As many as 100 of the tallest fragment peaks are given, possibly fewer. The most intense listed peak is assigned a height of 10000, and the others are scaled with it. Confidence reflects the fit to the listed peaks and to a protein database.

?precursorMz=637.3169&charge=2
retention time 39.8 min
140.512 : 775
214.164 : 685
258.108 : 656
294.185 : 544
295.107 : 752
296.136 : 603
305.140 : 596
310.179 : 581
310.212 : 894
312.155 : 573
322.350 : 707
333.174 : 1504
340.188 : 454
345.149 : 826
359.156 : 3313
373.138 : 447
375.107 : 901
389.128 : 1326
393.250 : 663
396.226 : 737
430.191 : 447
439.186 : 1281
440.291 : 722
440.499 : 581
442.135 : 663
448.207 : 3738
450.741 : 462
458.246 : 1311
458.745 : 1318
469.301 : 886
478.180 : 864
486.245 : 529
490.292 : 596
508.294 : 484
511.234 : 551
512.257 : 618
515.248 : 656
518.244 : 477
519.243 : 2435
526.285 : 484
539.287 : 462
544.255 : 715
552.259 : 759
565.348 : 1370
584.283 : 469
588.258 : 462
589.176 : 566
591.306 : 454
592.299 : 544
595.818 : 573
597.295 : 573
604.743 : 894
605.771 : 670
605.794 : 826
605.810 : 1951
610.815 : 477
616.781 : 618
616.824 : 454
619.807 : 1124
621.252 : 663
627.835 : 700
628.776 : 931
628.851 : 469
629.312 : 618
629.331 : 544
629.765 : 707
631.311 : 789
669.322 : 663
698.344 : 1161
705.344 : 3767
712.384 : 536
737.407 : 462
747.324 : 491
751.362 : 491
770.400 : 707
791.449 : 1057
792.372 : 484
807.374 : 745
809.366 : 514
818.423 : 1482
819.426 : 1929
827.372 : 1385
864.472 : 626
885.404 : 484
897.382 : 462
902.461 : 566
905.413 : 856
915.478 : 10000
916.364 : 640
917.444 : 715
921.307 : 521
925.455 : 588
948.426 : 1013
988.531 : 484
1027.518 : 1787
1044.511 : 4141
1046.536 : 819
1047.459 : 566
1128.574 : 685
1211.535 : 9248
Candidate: TQEPIVSADDAK - almost certain, 99%
Molecular formula: C53H88N14O22
Monoisotopic mass: 1272.6198 Da
Bonds covered: 7 of 11
Protein: Cytochrome b-c1 complex subunit 6 (qcr6, O42932)
Protein positions: 67-78
Organism: Schizosaccharomyces pombe
Measured neutral mass: 1272.619 Da
Peak labels:
310.212,internal-PIV
333.174,y3
340.188,internal-EPI
359.156,b3
373.138,internal-ADDA
389.128,internal-SADD
430.191,y4-H2O
439.186,b4-NH3
448.207,y4
458.246,y9^2
458.745,y9^2 iso1
519.243,y5
552.259,b5-NH3
588.258,y6-H2O
705.344,y7
818.423,y8
915.478,y9
1044.511,y10

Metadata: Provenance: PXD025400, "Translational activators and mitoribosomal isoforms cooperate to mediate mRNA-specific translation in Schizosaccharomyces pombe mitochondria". The sample was prepared from Schizosaccharomyces pombe 927. Conditions of this sample: material: mitochondria; extract: anti-cMyc immunoprecipitate. Proteins were subjected to digestion with trypsin. Run on timsTOF Pro.